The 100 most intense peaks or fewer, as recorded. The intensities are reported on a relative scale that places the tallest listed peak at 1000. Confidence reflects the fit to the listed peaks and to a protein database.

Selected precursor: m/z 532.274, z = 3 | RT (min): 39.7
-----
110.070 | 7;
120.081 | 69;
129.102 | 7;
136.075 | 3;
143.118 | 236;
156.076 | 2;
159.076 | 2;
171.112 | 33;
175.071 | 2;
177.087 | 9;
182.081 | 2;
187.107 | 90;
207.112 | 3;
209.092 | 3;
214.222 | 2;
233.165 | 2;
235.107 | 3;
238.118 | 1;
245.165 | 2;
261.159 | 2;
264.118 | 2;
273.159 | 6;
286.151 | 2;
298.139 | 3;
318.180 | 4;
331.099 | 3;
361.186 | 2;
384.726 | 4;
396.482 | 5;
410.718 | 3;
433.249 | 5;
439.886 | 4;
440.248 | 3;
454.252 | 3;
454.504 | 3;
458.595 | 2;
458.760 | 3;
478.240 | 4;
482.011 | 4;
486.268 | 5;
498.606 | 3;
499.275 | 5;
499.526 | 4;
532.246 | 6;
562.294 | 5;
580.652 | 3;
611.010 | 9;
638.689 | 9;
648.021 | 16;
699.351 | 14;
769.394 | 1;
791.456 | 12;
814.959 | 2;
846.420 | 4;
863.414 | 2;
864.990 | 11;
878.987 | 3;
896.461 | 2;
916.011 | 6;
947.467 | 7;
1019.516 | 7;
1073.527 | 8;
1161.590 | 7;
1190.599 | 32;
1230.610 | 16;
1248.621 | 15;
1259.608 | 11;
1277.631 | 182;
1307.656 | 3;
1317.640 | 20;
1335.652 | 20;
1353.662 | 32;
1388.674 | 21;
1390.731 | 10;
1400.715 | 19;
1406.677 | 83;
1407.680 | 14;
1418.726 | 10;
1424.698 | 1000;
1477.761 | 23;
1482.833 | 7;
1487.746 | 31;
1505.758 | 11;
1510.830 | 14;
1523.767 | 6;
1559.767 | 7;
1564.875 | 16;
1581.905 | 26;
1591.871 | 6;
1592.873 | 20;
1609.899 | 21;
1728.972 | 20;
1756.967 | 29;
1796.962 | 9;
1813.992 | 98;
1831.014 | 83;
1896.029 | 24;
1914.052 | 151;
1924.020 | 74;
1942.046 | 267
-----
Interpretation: GIFSSRTFHRAASSA
Conf.: 90%
Molecular formula: C69H107N23O21 | Monoisotopic mass: 1593.8012 Da | Intensity explained: 58% | Bond coverage: 11 of 14 | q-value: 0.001 | Organism: Homo sapiens | Precursor neutral mass: 1593.800 Da | Order not fixed by the main ion series: S5-R6, R10-A12
Peak labels: 110.070 is imm(H); 120.081 is imm(F); 143.118 is a_2+; 159.076 is y_2-H2O+; 171.112 is b_2+; 175.071 is SS internal; 177.087 is y_2+; 207.112 is FS-CO internal; 233.165 is IF-CO internal; 235.107 is FS internal; 261.159 is IF internal; 264.118 is y_3+; 318.180 is b_3+; 478.240 is FSSR internal; 562.294 is y_6+; 699.351 is y_7+; 769.394 is y_14++; 846.420 is y_8+; 896.461 is b_8+; 947.467 is y_9+; 1190.599 is y_11+; 1277.631 is y_12+; 1390.731 is a_13+; 1400.715 is b_13-H2O+; 1406.677 is y_13-H2O+; 1407.680 is y_13-H2O+ M+1; 1418.726 is b_13+; 1424.698 is y_13+; 1477.761 is a_14+; 1487.746 is b_14-H2O+; 1505.758 is b_14+

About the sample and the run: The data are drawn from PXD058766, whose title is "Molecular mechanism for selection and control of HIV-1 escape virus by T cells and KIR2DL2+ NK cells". The study covers Homo sapiens and Human immunodeficiency virus 1. Sample details: strain: CD4.221-C*12:02; material: B lymphoblastoid cells; treatment: HIV-1 NL4-3 infection; genotype: virus wild type; time: 3 days post infection; extract: HLA class I peptides (W6/32 immunoprecipitation); fraction: odd fraction pool. Digestion: none; peptides measured without protease treatment. Acquisition was done on Q Exactive HF.